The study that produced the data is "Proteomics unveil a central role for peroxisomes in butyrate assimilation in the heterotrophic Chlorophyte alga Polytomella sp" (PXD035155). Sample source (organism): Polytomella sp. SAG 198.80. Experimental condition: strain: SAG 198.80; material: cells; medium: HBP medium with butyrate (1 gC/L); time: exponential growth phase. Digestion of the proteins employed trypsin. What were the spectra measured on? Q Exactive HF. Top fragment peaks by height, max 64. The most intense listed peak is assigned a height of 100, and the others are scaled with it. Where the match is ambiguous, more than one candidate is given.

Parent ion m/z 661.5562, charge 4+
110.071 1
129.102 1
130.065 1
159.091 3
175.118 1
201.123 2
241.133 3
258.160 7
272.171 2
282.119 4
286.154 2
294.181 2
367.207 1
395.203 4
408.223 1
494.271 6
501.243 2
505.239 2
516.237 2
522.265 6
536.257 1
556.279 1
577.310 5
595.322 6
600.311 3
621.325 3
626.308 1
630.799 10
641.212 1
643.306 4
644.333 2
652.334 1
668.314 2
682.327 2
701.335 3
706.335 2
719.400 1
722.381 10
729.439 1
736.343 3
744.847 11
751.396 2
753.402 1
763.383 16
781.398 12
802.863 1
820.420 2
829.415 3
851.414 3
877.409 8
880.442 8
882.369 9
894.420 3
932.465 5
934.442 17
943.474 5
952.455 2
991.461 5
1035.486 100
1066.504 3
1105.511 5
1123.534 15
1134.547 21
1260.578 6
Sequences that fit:
* SGHIVTWVC[Carbamidomethyl]DPMHGNTETVNNFK (very high)
PTMs: carbamidomethylation on C9; Neutral mass: 2642.196 Da; Order not shown by the fragments: S1-H3, C9-D10, P11-M12, N15-T16, T18-V19, F22-K23
Fragment assignments: b7-H2O 763.383; y10 1123.534; b7 781.398; y13^2 744.847; y11^2 630.799; y6 722.381; y15^2 882.369; b5 494.271; b6 595.322; y4 522.265; b6-H2O 577.310; y10-H2O 1105.511; b4 395.203; b3 282.119; imm W 159.091; y7 851.414; y9 1066.504; y4-NH3 505.239; y2 294.181; a4 367.207; a7 753.402; imm H 110.071; y1-H2O 129.102; y3 408.223